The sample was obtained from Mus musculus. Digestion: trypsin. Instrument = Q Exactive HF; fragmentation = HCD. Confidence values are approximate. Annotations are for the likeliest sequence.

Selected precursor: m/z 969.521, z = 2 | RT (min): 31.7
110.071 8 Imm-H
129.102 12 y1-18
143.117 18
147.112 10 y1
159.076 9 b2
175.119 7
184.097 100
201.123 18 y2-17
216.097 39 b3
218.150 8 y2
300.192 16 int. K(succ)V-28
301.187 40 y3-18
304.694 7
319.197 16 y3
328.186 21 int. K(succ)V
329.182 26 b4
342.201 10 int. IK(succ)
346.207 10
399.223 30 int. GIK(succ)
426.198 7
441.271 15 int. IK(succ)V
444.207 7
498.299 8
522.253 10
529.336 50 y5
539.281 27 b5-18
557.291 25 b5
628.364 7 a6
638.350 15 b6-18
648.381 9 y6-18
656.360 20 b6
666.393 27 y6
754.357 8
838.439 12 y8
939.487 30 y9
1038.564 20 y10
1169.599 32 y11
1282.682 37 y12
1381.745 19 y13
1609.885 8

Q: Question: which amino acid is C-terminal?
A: K (lysine).

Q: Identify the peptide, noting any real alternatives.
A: {"SAGIK(succ)VIMVTGDHPITAK": "99%"}

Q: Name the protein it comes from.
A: Sodium/potassium-transporting ATPase subunit alpha-1 (Atp1a1, Q8VDN2), residues 608 to 625 (not unique: other genes encoding it, 4).

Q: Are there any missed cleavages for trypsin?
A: Missed cleavages: none.

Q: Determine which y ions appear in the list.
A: y1, y2, y3, y5, y6, y8, y9, y10, y11, y12 and y13.

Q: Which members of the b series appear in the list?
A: b2, b3, b4, b5 and b6.